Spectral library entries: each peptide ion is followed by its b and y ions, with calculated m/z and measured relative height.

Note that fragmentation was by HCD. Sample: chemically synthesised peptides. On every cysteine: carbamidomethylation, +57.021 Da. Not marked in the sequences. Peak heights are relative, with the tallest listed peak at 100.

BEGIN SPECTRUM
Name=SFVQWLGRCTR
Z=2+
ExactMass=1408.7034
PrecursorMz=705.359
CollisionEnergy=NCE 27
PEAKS
175.119  80 [y1]
235.108  100 [b2]
334.176  16 [b3]
462.235  17 [b4]
538.775  29 [y8++]
588.309  23 [y9++]
648.314  50 [b5]
948.483  21 [y7]
1235.599  26 [b10]
END SPECTRUM

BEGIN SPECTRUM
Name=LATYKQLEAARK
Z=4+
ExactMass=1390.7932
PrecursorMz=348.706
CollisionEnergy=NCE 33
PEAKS
147.113  14 [y1]
185.128  16 [b2]
187.629  2 [y3++]
223.148  11 [y4++]
287.669  2 [y5++]
303.214  8 [y2]
344.211  2 [y6++]
374.251  31 [y3]
408.240  10 [y7++]
445.288  100 [y4]
472.288  25 [y8++]
545.301  5 [b10++]
553.819  9 [y9++]
574.331  75 [y5]
604.343  3 [y10++]
687.415  73 [y6]
705.393  4 [b6]
815.473  73 [y7]
943.568  9 [y8]
END SPECTRUM

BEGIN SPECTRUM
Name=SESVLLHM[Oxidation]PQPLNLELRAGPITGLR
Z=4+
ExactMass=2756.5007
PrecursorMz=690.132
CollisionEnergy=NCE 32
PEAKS
175.119  6 [y1]
217.082  36 [b2]
304.114  11 [b3]
403.182  3 [b4]
457.226  1 [b8++]
516.266  3 [b5]
527.330  8 [y10++]
540.658  4 [y15+++]
569.782  2 [b10++]
591.851  4 [y11++]
648.393  6 [y12++]
705.415  26 [y13++]
710.393  13 [y19+++]
713.430  2 [y7]
748.088  7 [y20+++]
761.957  8 [y14++]
766.409  3 [b7]
784.468  3 [y8]
785.782  10 [y21+++]
810.483  100 [y15++]
818.805  3 [y22+++]
847.816  19 [y23+++]
913.445  5 [b8]
923.039  49 [y17++]
996.557  10 [y18++]
1065.086  2 [y19++]
1138.556  2 [b10]
END SPECTRUM

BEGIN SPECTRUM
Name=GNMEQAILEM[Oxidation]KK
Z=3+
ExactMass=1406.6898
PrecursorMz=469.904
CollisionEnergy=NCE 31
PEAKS
147.113  47 [y1]
172.072  59 [b2]
211.625  4 [y3++]
275.208  9 [y2]
303.112  4 [b3]
332.689  22 [y5++]
389.231  11 [y6++]
422.243  22 [y3]
424.749  21 [y7++]
488.778  31 [y8++]
551.286  47 [y4]
553.300  53 [y9++]
618.820  43 [y10++]
664.370  100 [y5]
777.454  37 [y6]
848.491  38 [y7]
976.550  8 [y8]
END SPECTRUM